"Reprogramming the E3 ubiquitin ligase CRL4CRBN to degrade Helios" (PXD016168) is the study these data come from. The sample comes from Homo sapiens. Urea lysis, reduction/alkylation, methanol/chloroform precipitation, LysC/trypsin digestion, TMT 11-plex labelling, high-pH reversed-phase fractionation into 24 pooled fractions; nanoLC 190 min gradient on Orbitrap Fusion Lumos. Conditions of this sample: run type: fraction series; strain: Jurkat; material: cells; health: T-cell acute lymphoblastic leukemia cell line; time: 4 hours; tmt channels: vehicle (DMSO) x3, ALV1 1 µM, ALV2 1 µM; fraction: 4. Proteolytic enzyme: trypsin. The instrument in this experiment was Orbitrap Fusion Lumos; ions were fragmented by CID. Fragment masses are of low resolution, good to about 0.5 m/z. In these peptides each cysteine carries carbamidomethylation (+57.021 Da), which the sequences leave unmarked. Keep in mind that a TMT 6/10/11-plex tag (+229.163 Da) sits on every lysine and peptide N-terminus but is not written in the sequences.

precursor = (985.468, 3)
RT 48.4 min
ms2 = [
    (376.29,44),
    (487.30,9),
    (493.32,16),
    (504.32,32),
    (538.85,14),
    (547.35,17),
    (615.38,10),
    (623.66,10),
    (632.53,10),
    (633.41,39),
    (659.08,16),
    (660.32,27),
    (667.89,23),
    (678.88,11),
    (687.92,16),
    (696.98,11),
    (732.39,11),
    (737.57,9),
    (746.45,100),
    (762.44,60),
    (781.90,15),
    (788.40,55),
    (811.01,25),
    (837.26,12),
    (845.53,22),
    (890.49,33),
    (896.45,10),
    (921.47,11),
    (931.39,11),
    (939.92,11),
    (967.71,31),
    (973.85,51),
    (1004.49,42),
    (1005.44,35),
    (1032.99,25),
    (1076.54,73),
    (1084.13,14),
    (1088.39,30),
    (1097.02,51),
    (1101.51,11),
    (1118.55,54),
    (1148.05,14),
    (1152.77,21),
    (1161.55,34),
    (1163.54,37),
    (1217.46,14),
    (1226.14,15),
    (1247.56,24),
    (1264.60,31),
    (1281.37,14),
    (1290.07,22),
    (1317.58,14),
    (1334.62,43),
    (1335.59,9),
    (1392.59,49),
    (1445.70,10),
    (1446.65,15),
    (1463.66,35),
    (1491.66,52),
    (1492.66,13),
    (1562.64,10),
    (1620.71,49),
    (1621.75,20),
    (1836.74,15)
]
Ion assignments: 746.45: b12^2; 1076.54: b8; 762.44: y4; 788.40: b5; 1118.55: y7; 1491.66: b12; 1097.02: b18^2; 1620.71: b13; 1392.59: b11; 376.29: y1; 1334.62: y9; 1004.49: y6; 633.41: y3; 1163.54: b9; 1463.66: y10; 1161.55: b19^2; 890.49: y5; 504.32: y2; 1264.60: b10; 660.32: b4; 1032.99: b17^2; 811.01: b13^2; 1247.56: y8; 667.89: y9^2; 845.53: b14-H2O^2 or b6; 1290.07: b21^2; 1152.77: b19-H2O^2; 1621.75: b13+i; 547.35: b3; 687.92: b11-H2O^2; 1836.74: b15; 781.90: y11^2; 1226.14: b20^2; 1446.65: y10-NH3; 1084.13: y17^2; 538.85: b8^2; 1148.05: y18^2; 1317.58: y9-NH3; 1492.66: b12+i; 1101.51: y7-NH3; 696.98: b11^2; 939.92: y14^2; 732.39: y10^2; 931.39: y14-NH3^2 or y14-H2O^2; 615.38: y3-H2O; 1562.64: y11; 896.45: y13^2; 1445.70: y10-H2O; 487.30: y2-NH3; 1335.59: y9+i; 737.57: b12-H2O^2
First choice: GMELQGCASTQVESENNQEEQK - 99%
Theoretical neutral mass: 2953.3799 Da
Matched intensity: 84%
Cleavages seen: 17 of 21
Source protein: Coiled-coil domain-containing protein 34 (CCDC34, Q96HJ3)
Position in protein: 112-133
Species: Homo sapiens
Residues whose order the peaks leave open: G1-E3, G6-A8